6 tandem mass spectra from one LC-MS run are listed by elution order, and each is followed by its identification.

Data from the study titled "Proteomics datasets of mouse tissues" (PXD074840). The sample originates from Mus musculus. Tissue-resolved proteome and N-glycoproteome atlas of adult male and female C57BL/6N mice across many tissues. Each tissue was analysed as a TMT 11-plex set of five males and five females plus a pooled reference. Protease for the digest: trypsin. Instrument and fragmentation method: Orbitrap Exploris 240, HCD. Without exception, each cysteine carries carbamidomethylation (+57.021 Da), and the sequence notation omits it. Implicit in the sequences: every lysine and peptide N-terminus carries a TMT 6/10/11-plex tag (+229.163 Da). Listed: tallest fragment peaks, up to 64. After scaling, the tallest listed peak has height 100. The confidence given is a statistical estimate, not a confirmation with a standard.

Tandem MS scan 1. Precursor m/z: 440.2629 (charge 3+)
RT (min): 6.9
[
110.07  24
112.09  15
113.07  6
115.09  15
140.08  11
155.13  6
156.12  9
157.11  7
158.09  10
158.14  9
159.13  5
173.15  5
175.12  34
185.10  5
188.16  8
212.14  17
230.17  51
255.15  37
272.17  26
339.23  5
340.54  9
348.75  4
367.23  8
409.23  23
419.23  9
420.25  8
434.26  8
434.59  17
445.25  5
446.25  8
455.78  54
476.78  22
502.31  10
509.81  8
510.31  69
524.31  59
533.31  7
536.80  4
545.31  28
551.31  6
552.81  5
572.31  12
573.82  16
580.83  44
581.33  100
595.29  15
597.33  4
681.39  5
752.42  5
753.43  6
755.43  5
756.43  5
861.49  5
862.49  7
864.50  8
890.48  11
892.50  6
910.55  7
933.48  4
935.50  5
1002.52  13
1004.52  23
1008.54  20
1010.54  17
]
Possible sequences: {"HKGEHPR": 0.99}
Formula: C52[13C]8H97N17[15N]2O14
Peak labels:
110.07 imm H
112.09 imm R-NH3
157.11 y1-H2O
158.09 y1-NH3
175.12 y1
230.17 whole tag
255.15 y2-NH3
272.17 y2
339.23 a1
367.23 b1
409.23 y3
434.26 precursor-H2O 3+
434.59 precursor-NH3 3+
455.78 b4 2+
476.78 y6 2+
524.31 b5 2+
595.29 y5
681.39 int KGEH
910.55 b4

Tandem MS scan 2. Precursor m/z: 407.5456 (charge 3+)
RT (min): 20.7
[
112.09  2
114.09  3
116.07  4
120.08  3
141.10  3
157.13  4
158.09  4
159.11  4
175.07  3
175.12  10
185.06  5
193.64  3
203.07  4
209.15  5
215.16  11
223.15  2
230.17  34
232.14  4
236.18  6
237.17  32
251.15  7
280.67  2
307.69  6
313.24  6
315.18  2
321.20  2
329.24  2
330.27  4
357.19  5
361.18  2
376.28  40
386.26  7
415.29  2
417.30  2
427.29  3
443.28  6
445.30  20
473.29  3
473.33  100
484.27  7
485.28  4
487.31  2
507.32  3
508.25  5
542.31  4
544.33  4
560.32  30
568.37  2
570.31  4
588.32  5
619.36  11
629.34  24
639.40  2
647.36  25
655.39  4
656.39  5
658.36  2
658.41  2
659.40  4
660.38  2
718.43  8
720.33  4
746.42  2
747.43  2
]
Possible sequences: {"RDPDFEGR": 0.90}
Formula: C49[13C]4H82N15[15N]O17
Peak labels:
112.09 imm R-NH3
120.08 imm F
158.09 y1-NH3
175.12 y1
193.64 b1 2+
230.17 whole tag
232.14 y2
251.15 b2 2+
357.19 b4 2+
361.18 y3
484.27 b2-NH3
508.25 y4
720.33 y6

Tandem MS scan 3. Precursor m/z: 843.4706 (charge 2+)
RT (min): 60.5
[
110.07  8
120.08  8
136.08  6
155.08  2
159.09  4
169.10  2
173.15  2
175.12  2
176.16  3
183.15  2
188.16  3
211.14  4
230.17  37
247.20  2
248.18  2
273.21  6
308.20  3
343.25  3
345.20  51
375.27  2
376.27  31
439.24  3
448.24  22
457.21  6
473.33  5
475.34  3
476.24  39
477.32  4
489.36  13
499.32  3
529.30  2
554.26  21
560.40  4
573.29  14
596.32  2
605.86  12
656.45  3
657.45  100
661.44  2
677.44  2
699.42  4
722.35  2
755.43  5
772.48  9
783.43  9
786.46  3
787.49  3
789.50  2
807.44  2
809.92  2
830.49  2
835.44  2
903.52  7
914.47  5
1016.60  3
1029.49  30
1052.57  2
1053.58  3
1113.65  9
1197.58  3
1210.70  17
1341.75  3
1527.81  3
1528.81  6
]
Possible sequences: {"DMPPLMDPALK": 0.99}
Formula: C70[13C]8H130N14[15N]2O20S2
Peak labels:
169.10 int PA
183.15 int PL-CO
211.14 int PL
230.17 whole tag
308.20 int PPL
345.20 b1
376.27 y1
439.24 int MPPL
448.24 a2
457.21 int PLMD
476.24 b2
489.36 y2
554.26 int PPLMD
560.40 y3
573.29 b3
605.86 y9 2+
657.45 y4
755.43 a5
772.48 y5
783.43 b5
903.52 y6
914.47 b6
1016.60 y7
1029.49 b7
1113.65 y8
1197.58 b9
1210.70 y9
1341.75 y10

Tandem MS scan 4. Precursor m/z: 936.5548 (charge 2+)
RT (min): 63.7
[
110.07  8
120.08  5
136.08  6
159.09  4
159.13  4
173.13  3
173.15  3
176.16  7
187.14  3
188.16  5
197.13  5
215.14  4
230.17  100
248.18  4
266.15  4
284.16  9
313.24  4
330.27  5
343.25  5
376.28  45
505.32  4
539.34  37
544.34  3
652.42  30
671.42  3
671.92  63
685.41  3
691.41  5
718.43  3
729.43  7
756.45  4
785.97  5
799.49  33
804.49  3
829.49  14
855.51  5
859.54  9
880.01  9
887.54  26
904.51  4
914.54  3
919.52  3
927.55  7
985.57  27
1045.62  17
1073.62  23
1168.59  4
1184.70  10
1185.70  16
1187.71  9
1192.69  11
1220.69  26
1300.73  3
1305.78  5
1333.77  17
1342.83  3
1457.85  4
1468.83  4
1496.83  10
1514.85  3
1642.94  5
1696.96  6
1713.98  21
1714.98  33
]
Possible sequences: {"IVNEAVIWGGEVK": 0.98}
Formula: C81[13C]8H144N18[15N]2O23
Peak labels:
159.09 imm W
230.17 whole tag
343.25 b1
376.28 y1
539.34 b3-NH3
685.41 b4
718.43 y5
756.45 b5
855.51 b6
904.51 y6
927.55 precursor-H2O 2+
1187.71 y9
1468.83 a12
1496.83 b12

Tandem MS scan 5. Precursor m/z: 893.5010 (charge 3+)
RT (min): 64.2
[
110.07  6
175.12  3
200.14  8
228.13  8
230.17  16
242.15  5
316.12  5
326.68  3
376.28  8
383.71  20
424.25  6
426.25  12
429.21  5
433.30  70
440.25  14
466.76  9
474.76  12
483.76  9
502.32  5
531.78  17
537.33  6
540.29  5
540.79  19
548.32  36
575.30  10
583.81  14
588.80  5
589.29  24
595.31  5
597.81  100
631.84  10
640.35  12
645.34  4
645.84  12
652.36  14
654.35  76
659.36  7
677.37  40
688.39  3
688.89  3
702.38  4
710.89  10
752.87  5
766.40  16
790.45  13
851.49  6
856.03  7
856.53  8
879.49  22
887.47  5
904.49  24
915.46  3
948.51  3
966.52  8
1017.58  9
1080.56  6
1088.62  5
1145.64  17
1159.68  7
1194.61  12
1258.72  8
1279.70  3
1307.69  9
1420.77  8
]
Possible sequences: {"GHLDNISNNLLIGAINIENGK as its M+1 isotope": 0.90}
Formula: C111[13C]8H199N31[15N]2O36
Peak labels:
110.07 imm H
200.14 int NI-CO
228.13 int NI
230.17 whole tag
242.15 int IGA
316.12 int SNN
326.68 b4 2+
376.28 y1
383.71 b5 2+
424.25 b2
429.21 int NISN
433.30 y2
440.25 b6 2+
474.76 b7-H2O 2+
483.76 b7 2+
531.78 b8-H2O 2+
537.33 b3
540.79 b8 2+
588.80 b9-H2O 2+
589.29 b9-NH3 2+
597.81 b9 2+
645.34 b10-H2O 2+
645.84 b10-NH3 2+
652.36 b4
654.35 b10 2+
659.36 y4-NH3
702.38 b11-NH3 2+
710.89 b11 2+
766.40 b5
851.49 a6
879.49 b6
948.51 b7-H2O
966.52 b7
1080.56 b8
1194.61 b9
1279.70 a10
1307.69 b10
1420.77 b11

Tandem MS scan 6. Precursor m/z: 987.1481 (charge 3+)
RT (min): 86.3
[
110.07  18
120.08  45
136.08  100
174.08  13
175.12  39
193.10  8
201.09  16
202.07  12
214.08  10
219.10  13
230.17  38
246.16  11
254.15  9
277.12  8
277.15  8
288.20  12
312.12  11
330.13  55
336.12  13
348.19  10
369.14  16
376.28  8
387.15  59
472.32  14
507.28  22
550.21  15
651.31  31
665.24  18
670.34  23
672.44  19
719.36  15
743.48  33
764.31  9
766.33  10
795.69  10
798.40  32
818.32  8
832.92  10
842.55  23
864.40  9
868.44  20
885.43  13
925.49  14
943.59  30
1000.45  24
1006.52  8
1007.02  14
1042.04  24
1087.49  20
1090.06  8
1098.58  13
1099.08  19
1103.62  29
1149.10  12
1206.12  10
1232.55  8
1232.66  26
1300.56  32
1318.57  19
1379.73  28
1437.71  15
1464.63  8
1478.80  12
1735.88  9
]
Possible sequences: {"YNYQSDSSGSYVFECTVATVLALR": 0.99}
Formula: C128[13C]4H200N31[15N]O43S
Peak labels:
120.08 imm F
136.08 imm Y
175.12 y1
230.17 whole tag
277.12 int FE
288.20 y2
472.32 y4
507.28 b2
670.34 b3
672.44 y6
743.48 y7
798.40 b4
842.55 y8
885.43 b5
943.59 y9
1000.45 b6
1087.49 b7
1103.62 y10
1232.66 y11
1300.56 b10-H2O
1318.57 b10
1379.73 y12
1478.80 y13